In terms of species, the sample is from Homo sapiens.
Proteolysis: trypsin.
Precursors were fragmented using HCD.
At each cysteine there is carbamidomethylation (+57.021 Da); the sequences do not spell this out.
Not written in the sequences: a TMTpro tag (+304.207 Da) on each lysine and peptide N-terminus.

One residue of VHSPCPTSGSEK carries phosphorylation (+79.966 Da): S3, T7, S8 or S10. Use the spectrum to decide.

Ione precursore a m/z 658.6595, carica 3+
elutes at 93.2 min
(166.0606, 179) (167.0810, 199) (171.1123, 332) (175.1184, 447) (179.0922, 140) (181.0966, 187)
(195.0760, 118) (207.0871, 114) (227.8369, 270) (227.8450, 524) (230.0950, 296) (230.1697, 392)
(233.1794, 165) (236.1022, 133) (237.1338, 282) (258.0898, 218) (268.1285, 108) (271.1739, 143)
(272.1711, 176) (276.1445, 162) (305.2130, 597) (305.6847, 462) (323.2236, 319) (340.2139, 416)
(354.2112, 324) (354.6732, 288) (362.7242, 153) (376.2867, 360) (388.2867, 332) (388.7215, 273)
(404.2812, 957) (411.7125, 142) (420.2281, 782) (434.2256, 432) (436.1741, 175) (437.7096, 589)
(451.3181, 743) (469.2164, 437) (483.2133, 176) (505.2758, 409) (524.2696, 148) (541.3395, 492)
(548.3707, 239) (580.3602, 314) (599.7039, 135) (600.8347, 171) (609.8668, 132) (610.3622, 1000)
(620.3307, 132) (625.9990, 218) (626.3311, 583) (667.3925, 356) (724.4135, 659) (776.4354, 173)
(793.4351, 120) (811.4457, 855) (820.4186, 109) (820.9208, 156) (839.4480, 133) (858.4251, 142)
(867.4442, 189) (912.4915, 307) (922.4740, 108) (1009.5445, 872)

It is S3, and not T7, that fits y7++ at 505.2758, y6+ at 912.4915 and y7+ at 1009.5445. The assignment to S3 agrees with y7++ at 505.2758, y5+ at 811.4457 and y7+ at 1009.5445, while the assignment to S8 does not. The ions y4+ at 724.4135, y5+ at 811.4457 and y7+ at 1009.5445 fit S3 and not S10. The modification sits at S3, so the peptide is VHS(+79.97)PCPTSGSEK.

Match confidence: almost certain
Fragment annotation: 230.0950 = internal PC-CO | 258.0898 = internal PC | 271.1739 = b2++ | 305.2130 = intact tag | 305.6847 = b3-H3PO4++ | 354.2112 = b4-H3PO4++ | 354.6732 = b3++ | 376.2867 = a1+ | 404.2812 = b1+ | 434.2256 = b5-H3PO4++ | 451.3181 = y1+ | 483.2133 = b5++ | 505.2758 = y7++ | 541.3395 = b2+ | 580.3602 = y2+ | 610.3622 = b3-H3PO4+ | 625.9990 = prec-H3PO4+++ | 667.3925 = y3+ | 724.4135 = y4+ | 793.4351 = y5-H2O+ | 811.4457 = y5+ | 867.4442 = b5-H3PO4+ | 912.4915 = y6+ | 1009.5445 = y7+